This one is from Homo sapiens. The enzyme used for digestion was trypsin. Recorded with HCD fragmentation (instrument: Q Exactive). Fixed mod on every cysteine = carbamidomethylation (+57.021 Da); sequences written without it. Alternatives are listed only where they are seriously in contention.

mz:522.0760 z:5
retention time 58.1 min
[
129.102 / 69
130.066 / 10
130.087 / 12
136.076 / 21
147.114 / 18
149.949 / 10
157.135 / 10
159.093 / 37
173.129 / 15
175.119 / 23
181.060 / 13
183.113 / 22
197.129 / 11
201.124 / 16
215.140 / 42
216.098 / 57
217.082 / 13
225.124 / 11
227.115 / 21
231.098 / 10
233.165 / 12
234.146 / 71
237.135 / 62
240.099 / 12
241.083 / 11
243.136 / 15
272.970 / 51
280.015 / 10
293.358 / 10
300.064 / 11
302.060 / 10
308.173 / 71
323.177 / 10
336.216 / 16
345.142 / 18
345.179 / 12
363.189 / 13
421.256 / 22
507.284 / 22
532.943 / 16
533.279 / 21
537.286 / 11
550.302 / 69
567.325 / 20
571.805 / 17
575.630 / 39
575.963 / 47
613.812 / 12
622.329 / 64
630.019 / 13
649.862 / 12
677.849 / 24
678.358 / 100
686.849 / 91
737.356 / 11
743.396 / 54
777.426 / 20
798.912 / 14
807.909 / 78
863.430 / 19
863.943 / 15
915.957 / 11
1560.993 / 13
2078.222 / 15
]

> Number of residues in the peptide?
22 residues long.

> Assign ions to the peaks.
147.114 y1 +K | 234.146 y2 +S | 363.189 y3 +E | 507.284 y8^2+ | 571.805 y9^2+ +Q[+0.9840] | 622.329 y10^2+ +T | 686.849 y11^2+ +E | 743.396 y12^2+ +L | 807.909 y13^2+ +E | 237.135 b2 +VH | 308.173 b3 +A | 421.256 b4 +L | 550.302 b5 +E | 678.358 b6 +Q | 777.426 b7 +V | 129.102 y1-H2O | 130.087 y1-NH3 | 345.179 y3-H2O | 613.812 y10-NH3^2+ | 677.849 y11-H2O^2+ | 798.912 y13-H2O^2+ | 863.430 y14-NH3^2+ | 215.140 internal LE-CO | 216.098 internal SQ | 217.082 internal ES | 225.124 internal LE-H2O | 231.098 internal ET | 243.136 internal LE | 345.142 internal SQE

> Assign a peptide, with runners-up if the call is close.
1. VHALEQVSQELETQ[+0.9840]LRMHLESK | very high, 98%